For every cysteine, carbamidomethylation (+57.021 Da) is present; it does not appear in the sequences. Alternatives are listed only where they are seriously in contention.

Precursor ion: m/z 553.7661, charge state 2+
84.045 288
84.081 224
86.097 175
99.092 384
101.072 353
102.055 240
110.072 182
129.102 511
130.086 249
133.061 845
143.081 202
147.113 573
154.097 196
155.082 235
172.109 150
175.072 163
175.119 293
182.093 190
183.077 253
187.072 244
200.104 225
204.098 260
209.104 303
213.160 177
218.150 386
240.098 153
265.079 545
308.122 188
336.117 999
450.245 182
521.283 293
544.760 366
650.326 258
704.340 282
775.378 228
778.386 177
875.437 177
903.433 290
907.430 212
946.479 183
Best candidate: QAEQEAFQR [very strong, 99%]
PTMs: none
Chemical formula: C46H71N15O17
Calculated monoisotopic mass: 1105.5152 Da
Mass error: +2.2 ppm
Matched intensity: 29%
Organism: Caenorhabditis elegans
Order not fixed by the main ion series: Q1-A2, F7-Q8
Ion assignments:
84.045  imm. E-H2O
101.072  a1
102.055  imm. E
172.109  a2
175.119  y1
182.093  b2-H2O
183.077  b2-NH3
200.104  b2
450.245  y3
521.283  y4
544.760  prec-H2O^2+
650.326  y5
778.386  y6
907.430  y7

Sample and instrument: Organisms in this study: Caenorhabditis elegans and Homo sapiens. Protease for the digest: trypsin. How were the spectra acquired? On Q Exactive HF, using HCD.